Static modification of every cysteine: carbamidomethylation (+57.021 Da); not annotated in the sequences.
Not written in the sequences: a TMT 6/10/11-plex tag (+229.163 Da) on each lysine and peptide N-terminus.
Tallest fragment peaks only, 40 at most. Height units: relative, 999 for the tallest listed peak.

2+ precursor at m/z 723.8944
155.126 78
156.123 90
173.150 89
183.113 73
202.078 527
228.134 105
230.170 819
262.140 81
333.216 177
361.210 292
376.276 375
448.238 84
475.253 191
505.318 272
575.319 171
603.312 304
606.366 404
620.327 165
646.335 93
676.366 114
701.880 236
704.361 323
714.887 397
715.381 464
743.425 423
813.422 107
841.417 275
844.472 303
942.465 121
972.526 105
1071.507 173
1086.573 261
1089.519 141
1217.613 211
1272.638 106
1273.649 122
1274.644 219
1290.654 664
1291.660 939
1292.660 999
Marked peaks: {"230.170": "whole tag", "333.216": "a(1)", "361.210": "b(1)", "376.276": "y(1)", "475.253": "b(2)", "505.318": "y(2)", "575.319": "a(3)", "603.312": "b(3)", "606.366": "y(3)", "676.366": "a(4)", "704.361": "b(4)", "714.887": "parent-H2O^2+", "715.381": "parent-NH3^2+", "743.425": "y(4)", "813.422": "a(5)", "841.417": "b(5)", "844.472": "y(5)", "942.465": "b(6)", "972.526": "y(6)", "1071.507": "b(7)", "1086.573": "y(7)"}
Proposed peptide: MNQTHTEK, 0.99
Modified residues: only the fixed ones
Calculated mass: 1445.7702 Da
Error: +2.8 ppm
Intensity explained: 55%
From protein: Pyridoxamine 5'-phosphate oxidase (EU348_03595, A0A411DJ08)
Protein positions: 1-8
Observed mass: 1445.774 Da
Stretches of unproven order: none

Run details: Organism of origin: Chryseobacterium sp. P567. The sample: strain: WX1; material: cells; time: 24 h; medium: doxycycline degradation medium. Proteolysis was carried out with trypsin. The instrument in this experiment was Orbitrap Exploris 480; ions were fragmented by HCD.